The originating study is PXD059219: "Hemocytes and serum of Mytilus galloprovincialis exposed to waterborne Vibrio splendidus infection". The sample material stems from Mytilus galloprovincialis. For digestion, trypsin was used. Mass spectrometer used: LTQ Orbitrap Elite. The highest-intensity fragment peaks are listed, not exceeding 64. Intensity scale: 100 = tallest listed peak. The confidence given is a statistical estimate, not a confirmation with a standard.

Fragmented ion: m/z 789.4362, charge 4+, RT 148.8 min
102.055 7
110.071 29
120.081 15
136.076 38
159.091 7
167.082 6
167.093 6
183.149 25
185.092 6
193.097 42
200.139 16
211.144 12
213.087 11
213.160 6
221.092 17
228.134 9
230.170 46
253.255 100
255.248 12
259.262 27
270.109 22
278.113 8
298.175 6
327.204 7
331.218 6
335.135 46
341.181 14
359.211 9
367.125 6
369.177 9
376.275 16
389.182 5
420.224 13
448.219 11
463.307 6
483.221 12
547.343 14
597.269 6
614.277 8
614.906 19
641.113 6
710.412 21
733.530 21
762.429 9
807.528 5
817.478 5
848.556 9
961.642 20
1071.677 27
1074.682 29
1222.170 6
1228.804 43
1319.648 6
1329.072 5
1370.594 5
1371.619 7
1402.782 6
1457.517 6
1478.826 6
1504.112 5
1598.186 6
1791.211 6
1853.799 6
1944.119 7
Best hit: GYNIVLGNPDGVNPLSGGSDPGILDK[TMT6plex]K[TMT6plex]
Conf.: fairly confident, 90%
Error: +2.6 ppm; Intensity explained: 41%; Organism: Mytilus galloprovincialis; Observed mass: 3153.716 Da
Ion assignments: imm Y = 136.076; a2 = 193.097; b2 = 221.092; tag ion = 230.170; internal PDG = 270.109; internal PLS = 298.175; internal NIV = 327.204; b3 = 335.135; internal PDGV = 369.177; y1 = 376.275; a4 = 420.224; b4 = 448.219; internal PDGVN = 483.221; y7++ = 614.906; y2 = 733.530; y3 = 848.556; y4 = 961.642; y7 = 1228.804